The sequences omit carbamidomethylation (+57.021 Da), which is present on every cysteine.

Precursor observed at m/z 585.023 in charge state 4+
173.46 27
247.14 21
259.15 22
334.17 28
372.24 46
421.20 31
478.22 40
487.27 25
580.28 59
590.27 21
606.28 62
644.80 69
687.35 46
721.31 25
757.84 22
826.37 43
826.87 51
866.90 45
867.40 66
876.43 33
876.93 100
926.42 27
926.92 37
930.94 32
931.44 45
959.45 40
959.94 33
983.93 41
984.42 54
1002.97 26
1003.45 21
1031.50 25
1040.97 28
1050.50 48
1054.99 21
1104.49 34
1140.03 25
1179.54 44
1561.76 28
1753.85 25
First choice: TQSSGQDGRPQEEPHAEDLQK - confident
Modifications: none
Matched intensity: 79%
Bonds covered: 15 of 20
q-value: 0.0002
Source protein: Phosphatidylinositol 4-phosphate 5-kinase type-1 gamma (Pip5k1c, O70161)
Neutral mass: 2336.063 Da
Residues the ladder does not order: T1-Q2, G8-P10, E13-P14, A16-E17
What each peak is: 247.14 = c2, 259.15 = z2, 334.17 = c3, 372.24 = z3, 421.20 = c4, 478.22 = c5, 487.27 = z4, 580.28 = c11^2, 590.27 = z10^2, 606.28 = c6, 644.80 = c12^2, 687.35 = z6, 721.31 = c7, 757.84 = c14^2, 826.37 = c15^2, 826.87 = c15^2+i, 866.90 = z15^2, 867.40 = z15^2+i, 926.42 = c17^2, 926.92 = c17^2+i, 930.94 = z16^2, 931.44 = z16^2+i, 959.45 = z17^2, 983.93 = c18^2, 984.42 = c18^2+i, 1002.97 = z18^2, 1031.50 = c10, 1050.50 = z9, 1104.49 = c20^2, 1179.54 = z10, 1561.76 = z13+H

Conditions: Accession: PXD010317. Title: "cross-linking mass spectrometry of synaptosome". This sample is of Mus musculus origin. Recorded for this sample: run type: fraction series; strain: C57BL/6; material: hippocampus; extract: synaptosome fraction; treatment: DSSO cross-linking; fraction: SCX fraction 19. The digestion used trypsin. Fragmentation by ETD; spectra measured on LTQ Orbitrap Elite.